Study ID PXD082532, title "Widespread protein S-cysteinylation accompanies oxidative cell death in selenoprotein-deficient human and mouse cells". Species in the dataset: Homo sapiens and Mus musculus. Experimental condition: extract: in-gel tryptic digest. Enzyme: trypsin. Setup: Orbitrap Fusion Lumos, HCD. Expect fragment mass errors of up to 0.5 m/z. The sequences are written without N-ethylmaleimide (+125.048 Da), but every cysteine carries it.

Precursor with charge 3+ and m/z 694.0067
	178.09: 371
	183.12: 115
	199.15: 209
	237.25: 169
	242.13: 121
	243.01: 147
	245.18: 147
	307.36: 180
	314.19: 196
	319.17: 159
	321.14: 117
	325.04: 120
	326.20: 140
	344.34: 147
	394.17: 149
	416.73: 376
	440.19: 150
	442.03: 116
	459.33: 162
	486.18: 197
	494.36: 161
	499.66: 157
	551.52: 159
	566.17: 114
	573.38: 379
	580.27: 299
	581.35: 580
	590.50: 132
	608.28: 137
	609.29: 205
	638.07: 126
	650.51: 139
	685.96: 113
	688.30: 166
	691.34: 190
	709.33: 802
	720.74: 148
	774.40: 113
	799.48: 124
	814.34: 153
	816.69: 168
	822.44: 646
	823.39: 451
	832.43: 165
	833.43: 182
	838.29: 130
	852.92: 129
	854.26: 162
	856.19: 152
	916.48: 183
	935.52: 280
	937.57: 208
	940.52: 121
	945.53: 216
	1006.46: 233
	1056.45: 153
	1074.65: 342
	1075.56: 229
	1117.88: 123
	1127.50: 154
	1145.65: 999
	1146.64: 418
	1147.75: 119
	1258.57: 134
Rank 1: (+42.01)-YFNVHELEALLQEMSSK
ID confidence: 0.75
Competing matches: none found
Peak labels:
178.09,a_1
321.14,y_3
416.73,b_6^2
566.17,b_4
573.38,b_9^2
581.35,y_5
688.30,parent-H2O^3
691.34,y_6-H2O
709.33,y_6
822.44,y_7
832.43,b_6
935.52,y_8
945.53,b_7
1006.46,y_9
1074.65,b_8
1075.56,b_8 iso1
1145.65,b_9
1146.64,b_9 iso1
1258.57,b_10